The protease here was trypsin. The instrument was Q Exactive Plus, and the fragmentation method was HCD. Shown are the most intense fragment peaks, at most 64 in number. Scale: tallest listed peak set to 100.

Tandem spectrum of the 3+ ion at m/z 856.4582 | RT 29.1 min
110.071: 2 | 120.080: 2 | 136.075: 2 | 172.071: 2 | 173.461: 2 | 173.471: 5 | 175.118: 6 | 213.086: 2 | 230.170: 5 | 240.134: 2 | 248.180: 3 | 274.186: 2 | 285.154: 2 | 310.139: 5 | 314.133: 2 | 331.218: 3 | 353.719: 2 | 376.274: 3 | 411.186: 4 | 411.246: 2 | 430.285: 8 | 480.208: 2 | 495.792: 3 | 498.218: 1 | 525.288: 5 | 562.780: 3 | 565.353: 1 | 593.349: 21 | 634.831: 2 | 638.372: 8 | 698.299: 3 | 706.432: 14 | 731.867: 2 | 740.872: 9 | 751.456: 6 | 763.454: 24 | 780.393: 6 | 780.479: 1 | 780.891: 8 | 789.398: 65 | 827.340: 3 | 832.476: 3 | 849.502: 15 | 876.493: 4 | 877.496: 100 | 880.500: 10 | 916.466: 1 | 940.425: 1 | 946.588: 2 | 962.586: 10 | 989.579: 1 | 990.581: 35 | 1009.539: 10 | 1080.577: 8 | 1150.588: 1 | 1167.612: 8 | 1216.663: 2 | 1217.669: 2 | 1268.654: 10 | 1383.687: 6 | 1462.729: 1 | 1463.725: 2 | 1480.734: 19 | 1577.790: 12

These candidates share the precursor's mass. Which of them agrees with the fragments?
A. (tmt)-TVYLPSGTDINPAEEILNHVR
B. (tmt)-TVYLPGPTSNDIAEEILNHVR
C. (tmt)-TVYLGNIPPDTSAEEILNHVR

The peptide is (tmt)-TVYLGNIPPDTSAEEILNHVR (C). Number of matched b and y ions: 13 for A, 13 for B and 24 for C.

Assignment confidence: secure
Peak annotations:
175.118 → y1
274.186 → y2
411.246 → y3
525.288 → y4
638.372 → y5
751.456 → y6
880.500 → y7
1009.539 → y8
1080.577 → y9
1167.612 → y10
1268.654 → y11
634.831 → y11++
1383.687 → y12
1480.734 → y13
740.872 → y13++
1577.790 → y14
789.398 → y14++
331.218 → b1
430.285 → b2
593.349 → b3
706.432 → b4
763.454 → b5
877.496 → b6
990.581 → b7
1150.588 → y10-NH3
1462.729 → y13-H2O
731.867 → y13-H2O++
780.393 → y14-H2O++
780.891 → y14-NH3++
565.353 → a3
849.502 → a6
962.586 → a7
172.071 → GN internal
213.086 → PD internal
285.154 → LGN internal
310.139 → PPD internal
314.133 → PDT internal
411.186 → PPDT internal
498.218 → PPDTS internal
110.071 → Imm-H
136.075 → Imm-Y
230.170 → tag ion
1463.725 → y13-H2O 13C